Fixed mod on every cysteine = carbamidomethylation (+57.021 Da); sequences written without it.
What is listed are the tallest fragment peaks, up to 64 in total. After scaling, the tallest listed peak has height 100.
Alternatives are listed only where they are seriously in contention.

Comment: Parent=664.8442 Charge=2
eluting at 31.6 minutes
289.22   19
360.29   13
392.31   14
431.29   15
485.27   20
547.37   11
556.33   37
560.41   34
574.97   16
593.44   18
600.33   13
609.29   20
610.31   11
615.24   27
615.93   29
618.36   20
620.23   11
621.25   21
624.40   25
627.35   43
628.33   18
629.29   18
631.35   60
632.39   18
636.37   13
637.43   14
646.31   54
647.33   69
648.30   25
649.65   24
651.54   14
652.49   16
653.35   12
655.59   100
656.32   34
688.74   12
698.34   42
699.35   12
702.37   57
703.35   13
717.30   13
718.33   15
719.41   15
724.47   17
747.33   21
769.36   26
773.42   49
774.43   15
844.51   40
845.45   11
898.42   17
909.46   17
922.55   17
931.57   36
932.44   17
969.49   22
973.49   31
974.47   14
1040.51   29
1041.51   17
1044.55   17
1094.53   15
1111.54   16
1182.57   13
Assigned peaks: 289.22 = y(3), 360.29 = y(4), 431.29 = y(5), 560.41 = y(6), 631.35 = y(7), 702.37 = y(8), 773.42 = y(9), 844.51 = y(10), 973.49 = y(11), 1044.55 = y(12), 485.27 = b(6), 556.33 = b(7), 627.35 = b(8), 698.34 = b(9), 769.36 = b(10), 898.42 = b(11), 969.49 = b(12), 1040.51 = b(13), 1111.54 = b(14), 1182.57 = b(15), 609.29 = b(8)-H2O, 655.59 = p-H2O^2, 628.33 = b(8) isotope, 632.39 = y(7) isotope, 699.35 = b(9) isotope, 703.35 = y(8) isotope, 774.43 = y(9) isotope, 845.45 = y(10) isotope, 974.47 = y(11) isotope, 1041.51 = b(13) isotope
Assignment: AAAAAEAAAAEAAAAK
How sure: 0.99
Mods: none
Molecular formula: C55H93N17O21
Matched intensity: 54%
Bonds covered: 12 of 15
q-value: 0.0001
Taxon: Chlamydomonas reinhardtii
Measured neutral mass: 1327.674 Da

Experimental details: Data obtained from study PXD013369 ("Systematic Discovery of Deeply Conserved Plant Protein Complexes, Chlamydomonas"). The material is from Chlamydomonas reinhardtii. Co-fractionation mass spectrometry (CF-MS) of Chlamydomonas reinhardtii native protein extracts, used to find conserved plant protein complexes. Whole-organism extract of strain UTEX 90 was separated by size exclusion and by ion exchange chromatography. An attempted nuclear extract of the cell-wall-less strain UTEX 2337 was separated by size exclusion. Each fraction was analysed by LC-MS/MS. Recorded for this sample: run type: fraction series; material: whole cells; fraction: 50. Digested with trypsin. Fragmented using CID. Fragments were measured at unit resolution, so match them within 0.5 m/z.